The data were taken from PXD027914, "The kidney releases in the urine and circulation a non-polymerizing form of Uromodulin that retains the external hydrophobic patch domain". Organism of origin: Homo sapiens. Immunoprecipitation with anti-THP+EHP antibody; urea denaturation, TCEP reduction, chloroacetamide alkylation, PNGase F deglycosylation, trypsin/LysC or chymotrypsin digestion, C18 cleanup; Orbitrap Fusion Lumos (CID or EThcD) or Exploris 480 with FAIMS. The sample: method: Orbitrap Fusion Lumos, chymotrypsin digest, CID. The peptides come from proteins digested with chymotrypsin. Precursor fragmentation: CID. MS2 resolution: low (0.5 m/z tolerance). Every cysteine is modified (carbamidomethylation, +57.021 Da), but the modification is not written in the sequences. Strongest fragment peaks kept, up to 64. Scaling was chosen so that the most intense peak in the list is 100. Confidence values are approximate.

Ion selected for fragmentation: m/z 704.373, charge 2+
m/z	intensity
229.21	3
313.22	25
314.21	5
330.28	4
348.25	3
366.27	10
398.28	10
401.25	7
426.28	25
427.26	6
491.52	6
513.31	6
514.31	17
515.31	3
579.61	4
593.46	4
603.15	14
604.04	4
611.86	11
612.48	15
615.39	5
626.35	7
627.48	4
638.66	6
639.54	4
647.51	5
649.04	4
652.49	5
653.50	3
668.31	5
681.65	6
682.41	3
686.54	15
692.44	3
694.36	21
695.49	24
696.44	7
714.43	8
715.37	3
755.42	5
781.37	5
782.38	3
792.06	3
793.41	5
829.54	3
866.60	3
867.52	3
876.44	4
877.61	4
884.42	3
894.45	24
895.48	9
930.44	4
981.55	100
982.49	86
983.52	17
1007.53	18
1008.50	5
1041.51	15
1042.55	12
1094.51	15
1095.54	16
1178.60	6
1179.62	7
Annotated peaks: 694.36 [y7+], 793.41 [y8+ +V], 894.45 [y9+ +T], 1007.53 [y10+ +I], 401.25 [b4+], 514.31 [b5+ +I], 615.39 [b6+ +T], 714.43 [b7+ +V], 829.54 [b8+ +D], 930.44 [b9+ +T], 876.44 [y9-H2O+], 695.49 [parent-H2O++], 515.31 [b5+ 13C], 715.37 [b7+ 13C], 895.48 [y9+ 13C], 1008.50 [y10+ 13C]
Assignment: GFPVITVDTSTGTL
Conf.: 0.90
Modifications: none
Theoretical neutral mass: 1406.7293 Da
Explained intensity: 23%
Bonds covered: 6 of 13
Species: Homo sapiens
Measured neutral mass: 1406.731 Da
Cleavage: one end was not made by the enzyme
Residues whose order the peaks leave open: G1-V4, S10-L14